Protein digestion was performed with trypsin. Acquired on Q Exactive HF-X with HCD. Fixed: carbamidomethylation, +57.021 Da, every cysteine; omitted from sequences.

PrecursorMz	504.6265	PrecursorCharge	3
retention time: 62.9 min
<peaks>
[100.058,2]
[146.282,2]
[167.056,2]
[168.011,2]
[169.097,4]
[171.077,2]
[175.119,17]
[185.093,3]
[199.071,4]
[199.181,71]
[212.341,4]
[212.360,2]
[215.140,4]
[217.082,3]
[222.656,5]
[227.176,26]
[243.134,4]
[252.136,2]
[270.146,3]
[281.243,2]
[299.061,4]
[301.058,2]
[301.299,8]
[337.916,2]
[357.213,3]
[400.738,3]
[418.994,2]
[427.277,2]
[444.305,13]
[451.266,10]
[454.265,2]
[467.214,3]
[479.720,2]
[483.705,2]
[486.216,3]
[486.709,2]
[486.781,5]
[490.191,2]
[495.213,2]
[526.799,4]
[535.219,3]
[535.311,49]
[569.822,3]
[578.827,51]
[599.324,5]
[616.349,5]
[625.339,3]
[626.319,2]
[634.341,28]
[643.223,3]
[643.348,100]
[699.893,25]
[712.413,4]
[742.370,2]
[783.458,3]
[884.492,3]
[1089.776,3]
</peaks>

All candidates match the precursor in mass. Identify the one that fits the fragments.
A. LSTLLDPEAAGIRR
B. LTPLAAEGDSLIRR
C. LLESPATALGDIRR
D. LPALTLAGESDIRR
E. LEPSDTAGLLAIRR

The answer is C. Matched b and y fragment ions: 4 for A, 5 for B, 12 for C, 4 for D and 5 for E.

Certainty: confident
Marked peaks:
m/z 175.119: y1
m/z 444.305: y3
m/z 222.656: y3++
m/z 616.349: y5
m/z 400.738: y7++
m/z 451.266: y8++
m/z 486.781: y9++
m/z 535.311: y10++
m/z 578.827: y11++
m/z 643.348: y12++
m/z 699.893: y13++
m/z 227.176: b2
m/z 427.277: y3-NH3
m/z 599.324: y5-NH3
m/z 712.413: y6-NH3
m/z 884.492: y8-NH3
m/z 526.799: y10-NH3++
m/z 569.822: y11-H2O++
m/z 634.341: y12-H2O++
m/z 199.181: a2
m/z 169.097: internal PA
m/z 185.093: internal SP
m/z 199.071: internal ES-H2O
m/z 215.140: internal LE-CO
m/z 217.082: internal ES
m/z 243.134: internal LE
m/z 252.136: internal PAT-H2O
m/z 270.146: internal PAT
m/z 357.213: internal ATAL
m/z 454.265: internal PATAL